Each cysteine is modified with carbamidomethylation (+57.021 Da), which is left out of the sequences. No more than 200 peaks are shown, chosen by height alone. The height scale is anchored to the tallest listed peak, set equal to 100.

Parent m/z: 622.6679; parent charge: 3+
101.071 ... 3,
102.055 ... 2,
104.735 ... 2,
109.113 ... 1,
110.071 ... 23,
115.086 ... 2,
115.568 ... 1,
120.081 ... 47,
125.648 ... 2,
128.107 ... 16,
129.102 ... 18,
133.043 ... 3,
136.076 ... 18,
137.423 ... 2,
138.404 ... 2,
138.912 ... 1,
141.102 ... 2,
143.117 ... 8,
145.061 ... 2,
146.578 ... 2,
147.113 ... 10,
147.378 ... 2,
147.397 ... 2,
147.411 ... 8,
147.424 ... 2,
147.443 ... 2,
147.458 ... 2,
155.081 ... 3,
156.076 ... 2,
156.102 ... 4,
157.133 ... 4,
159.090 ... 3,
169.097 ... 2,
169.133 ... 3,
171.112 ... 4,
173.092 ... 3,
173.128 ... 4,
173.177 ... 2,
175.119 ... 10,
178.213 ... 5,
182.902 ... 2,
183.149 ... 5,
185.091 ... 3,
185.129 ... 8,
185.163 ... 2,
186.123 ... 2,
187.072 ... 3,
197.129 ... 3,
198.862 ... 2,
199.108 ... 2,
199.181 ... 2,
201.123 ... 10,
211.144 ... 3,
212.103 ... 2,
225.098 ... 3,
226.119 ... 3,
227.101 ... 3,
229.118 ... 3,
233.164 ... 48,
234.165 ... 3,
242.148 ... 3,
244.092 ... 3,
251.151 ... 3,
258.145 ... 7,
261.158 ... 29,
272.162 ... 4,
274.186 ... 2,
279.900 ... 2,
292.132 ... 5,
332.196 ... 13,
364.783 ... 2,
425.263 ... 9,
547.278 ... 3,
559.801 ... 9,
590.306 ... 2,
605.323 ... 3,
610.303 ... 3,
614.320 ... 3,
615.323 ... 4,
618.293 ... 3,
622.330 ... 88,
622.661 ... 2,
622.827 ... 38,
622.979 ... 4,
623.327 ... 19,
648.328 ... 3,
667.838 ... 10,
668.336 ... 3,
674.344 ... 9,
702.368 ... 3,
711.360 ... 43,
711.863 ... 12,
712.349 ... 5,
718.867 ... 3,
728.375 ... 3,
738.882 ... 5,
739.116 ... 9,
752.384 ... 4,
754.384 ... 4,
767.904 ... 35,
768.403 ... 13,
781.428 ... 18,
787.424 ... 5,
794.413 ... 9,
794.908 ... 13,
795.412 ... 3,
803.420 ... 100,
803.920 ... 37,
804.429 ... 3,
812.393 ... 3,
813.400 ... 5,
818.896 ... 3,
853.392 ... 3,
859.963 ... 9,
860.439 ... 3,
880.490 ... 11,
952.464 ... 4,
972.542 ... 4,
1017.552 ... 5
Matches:
* FLALSSETHVNLEHLR (prob. 99%)
Molecular formula: C83H132N24O25; Error: +1.2 ppm; Intensity explained: 56%; Backbone bonds with an ion: 11 of 15; Precursor neutral mass: 1864.982 Da; Order taken from the database: S6-E7, N11-E13, H14-L15
Annotated peaks:
y14++: 803.420
a2: 233.164
immonium F: 120.081
y12++: 711.360
y14++ M+1: 803.920
y13++: 767.904
b2: 261.158
immonium H: 110.071
y6: 781.428
y14-NH3++: 794.908
b3: 332.196
y13++ M+1: 768.403
y12++ M+1: 711.863
y7: 880.490
internal-LS: 201.123
y11++: 667.838
y1: 175.119
y9++: 559.801
y3: 425.263
y15++: 859.963
y14-H2O++: 794.413
internal-LA: 185.129
b13-H2O++: 712.349
y8: 1017.552
internal-LA-CO: 157.133
y10-H2O++: 615.323
internal-LS-CO: 173.128
internal-ALS: 272.162
internal-HL: 251.151
y14++ M+2: 804.429
y14-NH3++ M+1: 795.412
y12-H2O++: 702.368
y11++ M+1: 668.336
b12-NH3++: 648.328
a2 M+1: 234.165
immonium E: 102.055
parent+++: 622.661

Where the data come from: Conditions of this sample: run type: standard; material: synthetic tryptic peptide pool. Mass spectrometer Orbitrap Fusion ETD, fragmentation HCD. No biological sample was used; the peptides were synthesised.